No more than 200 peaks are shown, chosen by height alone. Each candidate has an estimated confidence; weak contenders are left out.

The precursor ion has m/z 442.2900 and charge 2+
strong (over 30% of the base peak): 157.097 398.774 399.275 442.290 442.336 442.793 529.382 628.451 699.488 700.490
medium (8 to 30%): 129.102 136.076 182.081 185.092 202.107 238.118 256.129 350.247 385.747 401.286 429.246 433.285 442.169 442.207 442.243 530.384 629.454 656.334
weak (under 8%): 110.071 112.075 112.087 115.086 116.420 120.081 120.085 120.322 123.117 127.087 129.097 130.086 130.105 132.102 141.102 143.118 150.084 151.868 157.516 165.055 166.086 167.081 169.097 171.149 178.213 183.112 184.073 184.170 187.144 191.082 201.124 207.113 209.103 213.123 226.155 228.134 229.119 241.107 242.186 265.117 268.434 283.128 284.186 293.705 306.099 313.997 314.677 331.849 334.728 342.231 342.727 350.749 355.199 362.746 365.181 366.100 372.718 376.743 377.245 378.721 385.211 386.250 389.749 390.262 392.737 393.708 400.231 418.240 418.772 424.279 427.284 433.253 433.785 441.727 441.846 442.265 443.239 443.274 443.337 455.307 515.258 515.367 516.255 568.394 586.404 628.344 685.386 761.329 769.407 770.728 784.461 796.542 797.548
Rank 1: SPAVKRLL (prob. 98%)
Modifications: none
Molecular formula: C40H74N12O10
Share of listed intensity explained: 61%
Bonds covered: 6 of 7
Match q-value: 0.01
Observed mass: 882.565 Da
Interpreted peaks: 112.087 = imm. R-17; 132.102 = y1; 141.102 = int. PA-28; 157.097 = a2; 167.081 = b2-18; 169.097 = int. PA; 185.092 = b2; 228.134 = a3; 238.118 = b3-18; 256.129 = b3; 350.247 = y6^2; 350.749 = y6^2 isotope; 355.199 = b4; 376.743 = b7^2; 377.245 = b7^2 isotope; 390.262 = y7-17^2; 398.774 = y7^2; 399.275 = y7^2 isotope; 401.286 = y3; 433.285 = precursor-18^2; 433.785 = precursor-18^2 isotope; 442.290 = precursor^2; 442.793 = precursor^2 isotope; 455.307 = int. AVKR; 529.382 = y4; 530.384 = y4 isotope; 628.451 = y5; 629.454 = y5 isotope; 699.488 = y6; 700.490 = y6 isotope; 796.542 = y7; 797.548 = y7 isotope

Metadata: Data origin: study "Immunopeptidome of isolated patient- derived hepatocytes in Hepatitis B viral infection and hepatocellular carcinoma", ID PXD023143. The biological source of the sample is Homo sapiens. Conditions of this sample: extract: HLA-I bound peptides (immunoprecipitation). The peptides were analyzed without enzymatic digestion. The instrument was Orbitrap Fusion Lumos, and the fragmentation method was HCD.